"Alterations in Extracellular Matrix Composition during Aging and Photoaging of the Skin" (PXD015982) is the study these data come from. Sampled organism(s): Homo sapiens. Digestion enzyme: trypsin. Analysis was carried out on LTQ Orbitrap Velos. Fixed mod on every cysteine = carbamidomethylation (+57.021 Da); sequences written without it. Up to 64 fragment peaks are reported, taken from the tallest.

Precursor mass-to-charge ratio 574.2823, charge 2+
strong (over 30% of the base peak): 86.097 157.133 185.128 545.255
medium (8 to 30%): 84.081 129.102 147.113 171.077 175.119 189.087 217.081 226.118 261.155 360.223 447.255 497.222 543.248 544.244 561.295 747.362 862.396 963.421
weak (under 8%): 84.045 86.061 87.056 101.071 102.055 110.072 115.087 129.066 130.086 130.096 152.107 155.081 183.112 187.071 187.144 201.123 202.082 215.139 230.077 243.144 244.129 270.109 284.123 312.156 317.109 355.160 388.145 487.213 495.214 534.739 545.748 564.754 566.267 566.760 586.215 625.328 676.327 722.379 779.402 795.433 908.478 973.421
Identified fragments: immonium K-NH3 (84.081); immonium L/I (86.097); immonium N (87.056); y1-H2O (129.102); y1-NH3 (130.086); y1 (147.113); a2 (157.133); b2 (185.128); internal DA (187.071); internal LT-CO (187.144); internal TD-CO (189.087); internal NS (202.082); internal LT (215.139); internal TD (217.081); internal DN (230.077); y2-H2O (243.144); y2-NH3 (244.129); y2 (261.155); internal DNS (317.109); y3 (360.223); internal ADNS (388.145); y4 (447.255); y5 (561.295); y6 (676.327); y7 (747.362); y8 (862.396)
Call: ALTDADNSVNK
How sure: 0.99
Runners-up: -
PTMs: none
Elemental formula: C46H78N14O20
Calculated mass: 1146.5517 Da
Cleavages seen: 9 of 10
Protein's organism: Homo sapiens
Observed mass: 1146.550 Da
Order not shown by the fragments: A1-L2